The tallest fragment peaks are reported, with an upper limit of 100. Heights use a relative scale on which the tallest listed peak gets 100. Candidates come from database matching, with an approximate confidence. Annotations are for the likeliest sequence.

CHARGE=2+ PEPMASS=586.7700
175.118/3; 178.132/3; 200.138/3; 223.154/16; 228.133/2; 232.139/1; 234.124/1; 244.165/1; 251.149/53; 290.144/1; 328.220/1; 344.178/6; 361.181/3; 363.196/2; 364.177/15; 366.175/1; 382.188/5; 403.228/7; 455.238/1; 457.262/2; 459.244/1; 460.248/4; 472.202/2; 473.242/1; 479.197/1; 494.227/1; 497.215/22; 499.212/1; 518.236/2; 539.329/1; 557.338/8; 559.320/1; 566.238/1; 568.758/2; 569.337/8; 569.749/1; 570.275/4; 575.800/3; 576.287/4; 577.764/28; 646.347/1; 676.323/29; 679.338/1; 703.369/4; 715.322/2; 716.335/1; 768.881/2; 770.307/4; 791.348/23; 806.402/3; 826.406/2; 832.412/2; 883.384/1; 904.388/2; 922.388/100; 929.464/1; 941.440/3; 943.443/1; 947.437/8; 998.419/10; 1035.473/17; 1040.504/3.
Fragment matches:
175.118  y(1)
290.144  y(2)
403.228  y(3)
676.323  y(6)
791.348  y(7)
922.388  y(8)
1035.473  y(9)
518.236  y(9)^2+
251.149  b(2)
382.188  b(3)
497.215  b(4)
770.307  b(7)
998.419  b(9)
364.177  b(3)-H2O
566.238  b(5)-H2O
223.154  a(2)
577.764  parent-H2O^2+
Possible sequences:
- HLMDSGELDR (confidence 99%)
Modifications: none
Elemental formula: C47H77N15O18S
Monoisotopic mass: 1171.5292 Da
Error: -3.2 ppm
Cleavages seen: 7 of 9

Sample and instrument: The peptides result from digestion with trypsin. The spectra come from LTQ Orbitrap Velos, and fragmentation was by CID.